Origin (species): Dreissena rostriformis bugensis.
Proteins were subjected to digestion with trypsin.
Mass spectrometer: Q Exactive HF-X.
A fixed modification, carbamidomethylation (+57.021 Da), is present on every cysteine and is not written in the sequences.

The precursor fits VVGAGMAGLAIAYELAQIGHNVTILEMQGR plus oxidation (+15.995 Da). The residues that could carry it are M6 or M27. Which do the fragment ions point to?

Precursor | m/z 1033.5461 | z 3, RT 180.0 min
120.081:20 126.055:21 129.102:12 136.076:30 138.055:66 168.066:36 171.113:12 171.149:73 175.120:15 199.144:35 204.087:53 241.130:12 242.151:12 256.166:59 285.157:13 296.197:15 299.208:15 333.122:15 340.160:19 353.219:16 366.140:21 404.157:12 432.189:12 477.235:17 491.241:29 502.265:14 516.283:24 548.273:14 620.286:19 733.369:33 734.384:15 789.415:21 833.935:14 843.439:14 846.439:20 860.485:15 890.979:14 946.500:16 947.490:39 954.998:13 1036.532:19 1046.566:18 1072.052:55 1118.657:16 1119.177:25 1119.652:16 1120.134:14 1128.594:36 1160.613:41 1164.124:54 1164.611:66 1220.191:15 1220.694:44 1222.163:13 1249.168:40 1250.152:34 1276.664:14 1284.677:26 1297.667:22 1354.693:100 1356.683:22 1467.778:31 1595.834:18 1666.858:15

The modification lies on M6, hence VVGAGM[Oxidation]AGLAIAYELAQIGHNVTILEMQGR. It is M6, and not M27, that fits y19²⁺ at 1072.052, y21²⁺ at 1164.124 and y12 at 1354.693.

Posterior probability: 99%
Annotated peaks: 136.076 = imm. Y; 171.113 = internal GL; 171.149 = a2; 175.120 = y1; 199.144 = b2; 242.151 = internal QI; 256.166 = b3; 285.157 = internal VGAG; 333.122 = internal GAGM[Oxidation]; 477.235 = internal IAYE; 491.241 = y4; 620.286 = y5; 733.369 = y6; 734.384 = y13²⁺; 789.415 = y14-H2O²⁺; 833.935 = y15²⁺; 843.439 = b10; 846.439 = y7; 946.500 = y17-NH3²⁺; 947.490 = y8; 954.998 = y17²⁺; 1036.532 = y18²⁺; 1046.566 = y9; 1072.052 = y19²⁺; 1128.594 = y20²⁺; 1160.613 = y10; 1164.124 = y21²⁺; 1249.168 = y23²⁺; 1284.677 = y24²⁺; 1297.667 = y11; 1354.693 = y12; 1467.778 = y13; 1595.834 = y14; 1666.858 = y15